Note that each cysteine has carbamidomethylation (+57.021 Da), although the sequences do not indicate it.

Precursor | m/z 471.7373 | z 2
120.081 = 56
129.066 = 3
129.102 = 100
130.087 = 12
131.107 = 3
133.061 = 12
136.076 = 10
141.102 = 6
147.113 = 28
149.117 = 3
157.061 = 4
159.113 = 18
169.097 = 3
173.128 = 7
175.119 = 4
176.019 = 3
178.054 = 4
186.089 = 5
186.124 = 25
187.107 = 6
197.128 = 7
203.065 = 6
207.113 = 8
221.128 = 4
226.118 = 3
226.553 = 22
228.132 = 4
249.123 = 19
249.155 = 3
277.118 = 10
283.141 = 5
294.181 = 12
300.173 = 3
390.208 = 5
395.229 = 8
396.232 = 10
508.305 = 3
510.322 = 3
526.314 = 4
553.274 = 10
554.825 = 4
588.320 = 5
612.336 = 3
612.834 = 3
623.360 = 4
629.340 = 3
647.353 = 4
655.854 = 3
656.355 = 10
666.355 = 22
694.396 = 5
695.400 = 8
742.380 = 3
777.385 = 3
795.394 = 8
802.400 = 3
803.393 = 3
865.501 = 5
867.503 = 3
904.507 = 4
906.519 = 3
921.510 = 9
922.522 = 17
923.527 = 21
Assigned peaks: 175.119 y1 +R, 666.355 y5, 795.394 y6 +E, 277.118 b2 +FE, 390.208 b3 +L, 553.274 b4 +Y, 777.385 y6-H2O, 249.123 a2, 120.081 imm F, 136.076 imm Y
Suggested sequence: FELYNTR (prob. 99%)
Mods: none; Theoretical neutral mass: 941.4607 Da; Bond coverage: 5 of 6; Precursor neutral mass: 941.460 Da

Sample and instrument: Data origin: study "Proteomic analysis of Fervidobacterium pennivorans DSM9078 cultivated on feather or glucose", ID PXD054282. The sample was taken from Fervidobacterium pennivorans DSM 9078. Sample conditions: strain: DSM 9078; genome: CP003260. Protease used: trypsin. Spectrometer: Orbitrap Exploris 480.